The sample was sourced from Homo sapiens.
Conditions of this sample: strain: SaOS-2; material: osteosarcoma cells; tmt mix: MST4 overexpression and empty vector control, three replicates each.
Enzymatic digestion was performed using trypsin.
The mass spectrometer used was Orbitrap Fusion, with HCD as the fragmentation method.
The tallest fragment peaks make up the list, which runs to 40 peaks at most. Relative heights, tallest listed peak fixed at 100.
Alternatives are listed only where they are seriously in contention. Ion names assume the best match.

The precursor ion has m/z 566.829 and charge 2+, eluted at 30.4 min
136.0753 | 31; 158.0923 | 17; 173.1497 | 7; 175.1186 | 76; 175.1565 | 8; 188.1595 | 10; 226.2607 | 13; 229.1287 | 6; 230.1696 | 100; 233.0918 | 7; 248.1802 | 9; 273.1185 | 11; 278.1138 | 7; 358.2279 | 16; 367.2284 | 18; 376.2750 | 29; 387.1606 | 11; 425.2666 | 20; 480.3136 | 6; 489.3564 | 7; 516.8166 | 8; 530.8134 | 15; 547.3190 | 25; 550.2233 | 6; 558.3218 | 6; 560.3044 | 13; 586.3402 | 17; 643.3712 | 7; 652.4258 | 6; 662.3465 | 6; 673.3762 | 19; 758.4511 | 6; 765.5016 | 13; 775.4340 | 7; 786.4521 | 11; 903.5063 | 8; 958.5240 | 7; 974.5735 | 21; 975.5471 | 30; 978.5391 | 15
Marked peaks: 175.1186 (y1), 547.3190 (y5), 662.3465 (y6), 775.4340 (y7), 358.2279 (b1), 586.3402 (b3), 673.3762 (b4), 786.4521 (b5), 158.0923 (y1-NH3), 229.1287 (y2-NH3), 558.3218 (precursor-NH3++), 230.1696 (intact tag)
Peptide matches:
#1 [+229.1629]-QLDSLTAR, firm
Modifications: a TMT 6/10/11-plex tag on the N-terminus | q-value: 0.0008 | Neutral mass: 1131.643 Da